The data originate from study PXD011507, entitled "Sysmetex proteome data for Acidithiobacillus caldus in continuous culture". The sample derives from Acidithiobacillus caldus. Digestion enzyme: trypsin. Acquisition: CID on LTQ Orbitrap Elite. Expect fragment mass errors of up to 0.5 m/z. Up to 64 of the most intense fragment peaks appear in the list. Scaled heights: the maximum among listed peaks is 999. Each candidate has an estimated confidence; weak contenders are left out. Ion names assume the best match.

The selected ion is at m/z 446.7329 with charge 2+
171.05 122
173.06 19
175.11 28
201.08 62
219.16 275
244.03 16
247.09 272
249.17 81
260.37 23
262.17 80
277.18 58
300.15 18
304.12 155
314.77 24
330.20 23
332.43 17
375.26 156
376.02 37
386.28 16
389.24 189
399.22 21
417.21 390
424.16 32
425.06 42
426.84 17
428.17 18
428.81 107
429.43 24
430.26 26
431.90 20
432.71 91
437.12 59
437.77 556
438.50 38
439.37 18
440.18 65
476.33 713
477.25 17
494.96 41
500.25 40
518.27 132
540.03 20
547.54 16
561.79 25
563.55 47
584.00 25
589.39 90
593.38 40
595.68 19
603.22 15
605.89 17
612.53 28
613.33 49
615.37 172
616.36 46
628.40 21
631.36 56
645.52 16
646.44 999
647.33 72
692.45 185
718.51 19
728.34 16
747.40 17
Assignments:
m/z 175.11: y1
m/z 219.16: a2
m/z 247.09: b2
m/z 262.17: y2
m/z 304.12: b3
m/z 375.26: y3
m/z 389.24: y7++ or a4
m/z 399.22: b4-H2O
m/z 417.21: b4
m/z 437.77: p-H2O++
m/z 476.33: y4
m/z 477.25: y4 M+1
m/z 500.25: b5-H2O
m/z 518.27: b5
m/z 589.39: y5
m/z 613.33: b6-H2O
m/z 628.40: y6-H2O
m/z 631.36: b6
m/z 646.44: y6
m/z 647.33: y6 M+1
Leading candidate: DMGLTLSR 0.99
Mass error: +3.2 ppm
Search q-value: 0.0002